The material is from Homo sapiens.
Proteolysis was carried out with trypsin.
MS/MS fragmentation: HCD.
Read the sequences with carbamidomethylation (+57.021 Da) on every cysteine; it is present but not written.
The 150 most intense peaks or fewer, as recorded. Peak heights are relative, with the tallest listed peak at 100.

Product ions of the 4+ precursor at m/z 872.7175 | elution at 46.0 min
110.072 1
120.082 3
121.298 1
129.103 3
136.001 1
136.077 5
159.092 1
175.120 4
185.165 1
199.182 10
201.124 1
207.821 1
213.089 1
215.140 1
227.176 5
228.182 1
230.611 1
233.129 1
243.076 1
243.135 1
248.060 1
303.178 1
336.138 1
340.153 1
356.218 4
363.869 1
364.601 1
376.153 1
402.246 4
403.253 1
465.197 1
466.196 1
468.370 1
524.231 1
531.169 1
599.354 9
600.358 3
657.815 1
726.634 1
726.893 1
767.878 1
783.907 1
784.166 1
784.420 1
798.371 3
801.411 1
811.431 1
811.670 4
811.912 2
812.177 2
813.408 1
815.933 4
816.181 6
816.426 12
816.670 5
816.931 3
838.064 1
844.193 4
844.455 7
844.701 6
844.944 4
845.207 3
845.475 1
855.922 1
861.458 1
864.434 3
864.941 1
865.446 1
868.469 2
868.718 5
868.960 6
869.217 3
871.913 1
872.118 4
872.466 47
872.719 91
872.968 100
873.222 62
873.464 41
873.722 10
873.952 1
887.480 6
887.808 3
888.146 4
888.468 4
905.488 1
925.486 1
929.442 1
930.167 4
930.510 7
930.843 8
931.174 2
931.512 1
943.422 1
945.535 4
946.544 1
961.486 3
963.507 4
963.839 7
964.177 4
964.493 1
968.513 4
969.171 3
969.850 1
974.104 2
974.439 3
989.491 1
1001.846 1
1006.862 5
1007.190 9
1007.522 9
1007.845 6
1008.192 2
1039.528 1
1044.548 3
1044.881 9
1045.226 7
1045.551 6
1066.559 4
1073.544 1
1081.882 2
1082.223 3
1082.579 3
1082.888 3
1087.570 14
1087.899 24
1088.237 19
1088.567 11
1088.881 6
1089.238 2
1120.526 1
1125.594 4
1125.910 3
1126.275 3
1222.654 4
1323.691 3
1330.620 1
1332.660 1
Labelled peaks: 175.120 y1, 599.354 y5, 861.458 y7, 868.469 y22+++, 887.480 y23+++, 930.167 y24+++, 968.513 y25+++, 1006.862 y26+++, 1044.548 y27+++, 1087.570 y28+++, 844.193 y29++++, 227.176 b2, 356.218 b3, 963.507 b25+++, 199.182 a2, 872.466 precursor++++, 120.082 imm(F), 228.182 b2 isotope, 600.358 y5 isotope, 872.719 precursor++++ isotope, 872.968 precursor++++ 2nd isotope, 873.222 precursor++++ 3rd isotope, 887.808 y23+++ isotope, 888.146 y23+++ 2nd isotope, 930.510 y24+++ isotope, 930.843 y24+++ 2nd isotope, 931.174 y24+++ 3rd isotope, 963.839 b25+++ isotope, 964.177 b25+++ 2nd isotope, 1007.190 y26+++ isotope, 1007.522 y26+++ 2nd isotope, 1044.881 y27+++ isotope, 1087.899 y28+++ isotope, 1088.237 y28+++ 2nd isotope, 1088.567 y28+++ 3rd isotope
Top candidate: IIELDDKGQVVRINFNNATRDTIFDVPVER at M+1 [85%]
Chemical formula: C153H248N44O49 | Monoisotopic mass: 3485.8267 Da | Intensity explained: 64% | Protein: Gamma-butyrobetaine dioxygenase (BBOX1, O75936) | Residues: 277-306 | Taxon: Homo sapiens | Measured neutral mass: 3486.841 Da (M+1 peak) | Order not fixed by the main ion series: Q9-I23, F24-D25, V26-E29